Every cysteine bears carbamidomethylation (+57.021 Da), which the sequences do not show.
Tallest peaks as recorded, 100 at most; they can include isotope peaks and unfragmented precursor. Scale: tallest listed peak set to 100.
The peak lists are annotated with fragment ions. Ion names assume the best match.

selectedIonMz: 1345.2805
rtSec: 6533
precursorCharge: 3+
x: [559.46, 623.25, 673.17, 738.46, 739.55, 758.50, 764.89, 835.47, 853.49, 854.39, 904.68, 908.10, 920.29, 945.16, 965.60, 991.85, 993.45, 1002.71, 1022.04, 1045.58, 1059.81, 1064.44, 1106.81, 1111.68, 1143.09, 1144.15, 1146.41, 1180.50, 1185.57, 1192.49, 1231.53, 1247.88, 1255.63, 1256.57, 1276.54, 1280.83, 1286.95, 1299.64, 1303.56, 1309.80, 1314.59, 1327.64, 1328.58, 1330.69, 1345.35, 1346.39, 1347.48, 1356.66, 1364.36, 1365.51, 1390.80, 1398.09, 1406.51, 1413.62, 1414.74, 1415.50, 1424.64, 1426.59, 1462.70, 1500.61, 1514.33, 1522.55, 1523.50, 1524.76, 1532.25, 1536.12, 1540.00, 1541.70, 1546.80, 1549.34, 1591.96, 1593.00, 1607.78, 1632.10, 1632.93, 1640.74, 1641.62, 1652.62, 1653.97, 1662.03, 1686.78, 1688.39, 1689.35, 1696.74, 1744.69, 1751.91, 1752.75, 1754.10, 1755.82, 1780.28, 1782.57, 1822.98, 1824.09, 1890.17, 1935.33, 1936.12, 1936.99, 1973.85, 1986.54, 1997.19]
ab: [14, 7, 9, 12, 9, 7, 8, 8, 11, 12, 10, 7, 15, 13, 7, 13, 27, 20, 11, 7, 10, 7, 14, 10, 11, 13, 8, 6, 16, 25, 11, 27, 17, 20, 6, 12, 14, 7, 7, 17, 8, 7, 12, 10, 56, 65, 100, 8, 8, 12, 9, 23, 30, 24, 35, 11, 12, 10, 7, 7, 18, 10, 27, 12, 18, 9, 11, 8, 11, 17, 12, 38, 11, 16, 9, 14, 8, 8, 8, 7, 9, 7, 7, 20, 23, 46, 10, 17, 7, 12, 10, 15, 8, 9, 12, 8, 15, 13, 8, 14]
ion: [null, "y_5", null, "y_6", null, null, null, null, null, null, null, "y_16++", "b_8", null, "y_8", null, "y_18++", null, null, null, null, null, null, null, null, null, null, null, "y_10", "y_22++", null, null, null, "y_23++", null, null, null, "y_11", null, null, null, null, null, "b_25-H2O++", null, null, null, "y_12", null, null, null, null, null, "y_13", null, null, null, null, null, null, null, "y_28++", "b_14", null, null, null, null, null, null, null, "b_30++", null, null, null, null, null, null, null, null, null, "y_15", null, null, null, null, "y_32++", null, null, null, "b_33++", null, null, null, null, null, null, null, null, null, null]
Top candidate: [Formyl]-DCAGVILYAAECATQVALDGIQCLGGNGYINDFPM[Oxidation]GR
ID confidence: very low
Measured neutral mass: 4032.820 Da

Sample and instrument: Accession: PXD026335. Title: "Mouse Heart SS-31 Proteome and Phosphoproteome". Sample source (organism): Mus musculus. The protein sample was treated with trypsin for digestion. Peptides were fragmented with CID. Fragments were measured at unit resolution, so match them within 0.5 m/z.